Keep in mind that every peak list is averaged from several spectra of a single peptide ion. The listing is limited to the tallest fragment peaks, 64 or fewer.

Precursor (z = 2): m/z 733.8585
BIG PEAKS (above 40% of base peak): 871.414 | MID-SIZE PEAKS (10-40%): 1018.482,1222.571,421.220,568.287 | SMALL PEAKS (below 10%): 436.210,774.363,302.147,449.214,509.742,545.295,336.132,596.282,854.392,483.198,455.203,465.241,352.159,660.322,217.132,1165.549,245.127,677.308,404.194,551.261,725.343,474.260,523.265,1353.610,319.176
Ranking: {"LMGFFPNDAEVAR": 0.99}
Chemical formula: C66H99N17O19S
Calculated monoisotopic mass: 1465.7024 Da
Explained intensity: 94%
Bond coverage: 9 of 12
Residues whose order the peaks leave open: E10-R13
Assignments:
217.132 → a2
245.127 → b2
302.147 → b3
336.132 → internal MGF
352.159 → internal GFF
421.220 → a4
436.210 → y8^2+
449.214 → b4
474.260 → y4
483.198 → internal MGFF
509.742 → y9^2+
545.295 → y5
568.287 → a5
596.282 → b5
660.322 → y6
677.308 → y12^2+
725.343 → p-NH3^2+
774.363 → y7
854.392 → y8-NH3
871.414 → y8
1018.482 → y9
1165.549 → y10
1222.571 → y11
1353.610 → y12

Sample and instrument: Organism of origin: Zea mays. Method used for fragmentation: CID.